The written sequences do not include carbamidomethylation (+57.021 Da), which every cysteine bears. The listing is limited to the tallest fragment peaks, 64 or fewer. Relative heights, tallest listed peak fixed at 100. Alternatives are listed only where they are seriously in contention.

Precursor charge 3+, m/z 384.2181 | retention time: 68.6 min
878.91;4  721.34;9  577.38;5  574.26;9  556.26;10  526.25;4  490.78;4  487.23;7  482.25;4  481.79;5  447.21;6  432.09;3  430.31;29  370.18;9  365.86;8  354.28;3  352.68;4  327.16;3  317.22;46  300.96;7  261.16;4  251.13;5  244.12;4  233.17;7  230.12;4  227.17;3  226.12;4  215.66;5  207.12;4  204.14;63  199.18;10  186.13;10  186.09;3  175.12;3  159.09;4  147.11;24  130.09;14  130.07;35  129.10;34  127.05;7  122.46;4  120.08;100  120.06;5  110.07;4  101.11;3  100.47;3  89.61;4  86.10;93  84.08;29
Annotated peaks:
  147.11 y1
  204.14 y2
  317.22 y3
  430.31 y4
  215.66 y4²⁺
  577.38 y5
  487.23 b4
  244.12 b4²⁺
  574.26 b5
  721.34 b6
  129.10 y1-H2O
  130.09 y1-NH3
  186.13 y2-H2O
  226.12 b2-H2O
  556.26 b5-H2O
  84.08 immonium K-NH3
  86.10 immonium L/I
  101.11 immonium K
  120.08 immonium F
  159.09 immonium W
Matches:
* DKGWSFLLGK | 99%
Modifications: none
Share of listed intensity explained: 75%
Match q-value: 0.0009
Taxon: Homo sapiens
Precursor neutral mass: 1149.632 Da
Order not shown by the fragments: D1-W4

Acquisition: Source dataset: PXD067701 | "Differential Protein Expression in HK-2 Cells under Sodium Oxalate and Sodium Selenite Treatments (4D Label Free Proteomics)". The sample was taken from Homo sapiens. Conditions of this sample: strain: HK-2; material: cells. Digested with trypsin. Spectra were recorded on Q Exactive using HCD fragmentation.